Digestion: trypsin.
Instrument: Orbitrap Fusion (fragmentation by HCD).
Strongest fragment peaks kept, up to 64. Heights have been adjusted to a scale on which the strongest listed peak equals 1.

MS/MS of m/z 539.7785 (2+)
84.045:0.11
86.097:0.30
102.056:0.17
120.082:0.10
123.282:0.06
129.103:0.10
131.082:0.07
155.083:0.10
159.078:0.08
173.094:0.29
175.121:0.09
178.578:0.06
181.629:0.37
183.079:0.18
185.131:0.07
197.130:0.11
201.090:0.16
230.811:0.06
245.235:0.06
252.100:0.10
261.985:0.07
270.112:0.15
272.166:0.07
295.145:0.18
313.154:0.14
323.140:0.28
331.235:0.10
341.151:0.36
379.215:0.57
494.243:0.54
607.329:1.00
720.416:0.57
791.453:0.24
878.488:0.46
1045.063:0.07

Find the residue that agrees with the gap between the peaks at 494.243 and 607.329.
Delta = 113.086; match: leucine or isoleucine (L/I) (residue mass 113.084).

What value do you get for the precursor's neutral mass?
The value is 1077.542 Da, the product of (m/z − 1.00728) and 2.

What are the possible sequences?
1) EASALLDGFR: 99%

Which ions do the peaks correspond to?
84.045 is imm E-H2O; 86.097 is imm L/I; 102.056 is a1; 120.082 is imm F; 131.082 is internal-AS-CO; 159.078 is internal-AS; 173.094 is a2; 175.121 is y1; 183.079 is b2-H2O; 185.131 is internal-AL; 201.090 is b2; 270.112 is b3-H2O; 272.166 is internal-SAL; 341.151 is b4-H2O; 379.215 is y3; 494.243 is y4; 607.329 is y5; 720.416 is y6; 791.453 is y7; 878.488 is y8

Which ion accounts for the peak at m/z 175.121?
m/z 175.121 is y1: the last residue (R), charge 1+.